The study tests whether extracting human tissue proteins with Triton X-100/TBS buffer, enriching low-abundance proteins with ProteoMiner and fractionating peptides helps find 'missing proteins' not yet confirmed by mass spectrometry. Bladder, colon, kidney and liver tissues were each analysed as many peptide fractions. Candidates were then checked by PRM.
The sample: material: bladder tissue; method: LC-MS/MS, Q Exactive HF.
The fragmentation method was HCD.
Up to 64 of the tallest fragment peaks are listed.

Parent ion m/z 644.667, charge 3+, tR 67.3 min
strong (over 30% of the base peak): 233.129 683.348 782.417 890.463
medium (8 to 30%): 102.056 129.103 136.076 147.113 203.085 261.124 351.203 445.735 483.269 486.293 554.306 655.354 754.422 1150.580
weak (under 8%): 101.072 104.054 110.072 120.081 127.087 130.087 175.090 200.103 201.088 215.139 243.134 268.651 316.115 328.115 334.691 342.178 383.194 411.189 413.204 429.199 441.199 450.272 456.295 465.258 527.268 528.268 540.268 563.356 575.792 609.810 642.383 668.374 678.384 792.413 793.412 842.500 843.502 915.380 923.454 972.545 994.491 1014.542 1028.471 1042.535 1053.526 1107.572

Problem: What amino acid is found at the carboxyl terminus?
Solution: K, lysine.

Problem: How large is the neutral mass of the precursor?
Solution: Result 1930.979 Da; calc: (m/z − 1.00728) × 3.

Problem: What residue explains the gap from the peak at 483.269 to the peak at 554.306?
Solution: Here the gap is 71.037, a match for alanine (A) with its residue mass of 71.037.

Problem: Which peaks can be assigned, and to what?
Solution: 147.113 is y(1) | 351.203 is y(3) | 450.272 is y(4) | 563.356 is y(5) | 678.384 is y(6) | 793.412 is y(7) | 890.463 is y(8) | 445.735 is y(8)++ | 1053.526 is y(9) | 527.268 is y(9)++ | 1150.580 is y(10) | 575.792 is y(10)++ | 483.269 is b(5) | 554.306 is b(6) | 683.348 is b(7) | 342.178 is b(7)++ | 782.417 is b(8) | 1042.535 is b(10) | 129.103 is y(1)-H2O | 130.087 is y(1)-NH3 | 465.258 is b(5)-H2O | 268.651 is b(6)-H2O++ | 655.354 is a(7) | 754.422 is a(8) | 1014.542 is a(10) | 201.088 is internal-AE | 233.129 is internal-PY-CO | 261.124 is internal-PY | 328.115 is internal-PDD | 441.199 is internal-PDDL | 540.268 is internal-PDDLV | 102.056 is imm(E) | 120.081 is imm(F) | 136.076 is imm(Y)

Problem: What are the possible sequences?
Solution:
1. RGPATAEVPYPDDLVGFK - high, 99%